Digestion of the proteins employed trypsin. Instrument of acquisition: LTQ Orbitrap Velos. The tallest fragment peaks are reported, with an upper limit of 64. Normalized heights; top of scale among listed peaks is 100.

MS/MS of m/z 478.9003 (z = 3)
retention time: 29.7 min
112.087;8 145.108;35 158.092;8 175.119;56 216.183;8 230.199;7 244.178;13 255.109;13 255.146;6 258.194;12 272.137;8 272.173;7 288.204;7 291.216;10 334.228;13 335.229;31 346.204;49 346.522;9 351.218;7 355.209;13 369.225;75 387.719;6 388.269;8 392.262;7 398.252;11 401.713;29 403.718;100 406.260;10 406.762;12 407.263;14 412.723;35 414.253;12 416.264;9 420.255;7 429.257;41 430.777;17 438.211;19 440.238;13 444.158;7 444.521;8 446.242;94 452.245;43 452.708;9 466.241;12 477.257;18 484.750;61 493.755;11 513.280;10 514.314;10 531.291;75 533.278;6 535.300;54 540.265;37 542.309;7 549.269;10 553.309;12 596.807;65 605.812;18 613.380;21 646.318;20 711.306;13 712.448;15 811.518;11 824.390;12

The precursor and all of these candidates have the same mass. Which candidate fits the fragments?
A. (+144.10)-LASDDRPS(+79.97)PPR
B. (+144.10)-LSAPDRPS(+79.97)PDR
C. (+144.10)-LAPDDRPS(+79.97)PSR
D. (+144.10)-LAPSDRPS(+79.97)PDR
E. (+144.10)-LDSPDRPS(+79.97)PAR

Choose A, (+144.10)-LASDDRPS(+79.97)PPR. Number of matched b and y ions: 9 for A, 3 for B, 2 for C, 2 for D and 2 for E.

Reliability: near certain, 99%
Ion assignments: y1 at 175.119, y2 at 272.173, y3 at 369.225, y7++ at 452.708, b1 at 258.194, b3 at 416.264, b4 at 531.291, b5 at 646.318, b6++ at 401.713, y1-NH3 at 158.092, y2-NH3 at 255.146, y3-H2O at 351.218, y5-H3PO4 at 535.300, y6-H3PO4++ at 346.204, y7-H3PO4++ at 403.718, y10-H3PO4++ at 540.265, b3-H2O at 398.252, b4-H2O at 513.280, b8-H3PO4++ at 484.750, b9-H3PO4++ at 533.278, a1 at 230.199, a3 at 388.269, precursor-H3PO4+++ at 446.242, int. DR at 272.137, imm R-NH3 at 112.087, intact tag at 145.108